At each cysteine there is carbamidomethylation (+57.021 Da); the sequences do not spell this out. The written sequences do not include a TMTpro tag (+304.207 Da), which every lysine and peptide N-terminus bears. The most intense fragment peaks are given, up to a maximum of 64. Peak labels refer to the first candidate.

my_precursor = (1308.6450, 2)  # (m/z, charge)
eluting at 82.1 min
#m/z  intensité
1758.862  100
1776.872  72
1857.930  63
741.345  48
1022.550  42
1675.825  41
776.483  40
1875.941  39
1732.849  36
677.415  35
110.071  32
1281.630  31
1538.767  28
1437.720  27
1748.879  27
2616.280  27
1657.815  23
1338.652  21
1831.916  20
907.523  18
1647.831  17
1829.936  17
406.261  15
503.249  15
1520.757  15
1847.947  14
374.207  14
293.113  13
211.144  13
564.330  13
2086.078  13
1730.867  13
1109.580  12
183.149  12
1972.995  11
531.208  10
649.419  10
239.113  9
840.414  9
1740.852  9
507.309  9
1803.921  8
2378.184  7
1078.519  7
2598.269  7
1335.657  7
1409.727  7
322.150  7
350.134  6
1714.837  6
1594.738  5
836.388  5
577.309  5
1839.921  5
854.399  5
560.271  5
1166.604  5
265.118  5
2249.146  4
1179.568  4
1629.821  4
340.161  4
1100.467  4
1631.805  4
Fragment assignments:
110.071 → immonium H
183.149 → internal PI-CO
211.144 → internal PI
239.113 → internal TH
265.118 → internal YE-CO
293.113 → internal YE
322.150 → internal THT-H2O
340.161 → internal THT
350.134 → y3-H2O
374.207 → internal PIY
406.261 → b1
503.249 → internal PIYE
507.309 → b2
531.208 → y4
560.271 → internal PIYEG
564.330 → b3
649.419 → a4
677.415 → b4
741.345 → y6
776.483 → b5
840.414 → y7
907.523 → b6
1022.550 → b7
1078.519 → y9
1109.580 → b8
1166.604 → b9
1179.568 → y10
1281.630 → b10
1335.657 → y12
1338.652 → b11
1409.727 → a12
1437.720 → b12
1520.757 → b13-H2O
1538.767 → b13
1594.738 → y15
1647.831 → a14
1657.815 → b14-H2O
1675.825 → b14
1748.879 → a15
1758.862 → b15-H2O
1776.872 → b15
1847.947 → a16
1857.930 → b16-H2O
1875.941 → b16
1972.995 → b17
2086.078 → b18
2249.146 → b19
2378.184 → b20
2616.280 → precursor
Putative peptide: TTGIVMDSGDGVTHTVPIYEGY [99%]
Modifications: only the fixed ones | Formula: C109[13C]7H179N25[15N]2O39S | Theoretical neutral mass: 2615.2750 Da | Precursor mass error: +0.2 ppm | Matched intensity: 87% | Peptide ends: one end was not made by the enzyme

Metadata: The biological material was derived from Rattus norvegicus. Conditions of this sample: material: hippocampus; time: young adult (8 weeks old at start); tmt mix: ethanol gavage and water gavage rats; fraction: 17. Protease for the digest: trypsin. Instrument of acquisition: Q Exactive HF.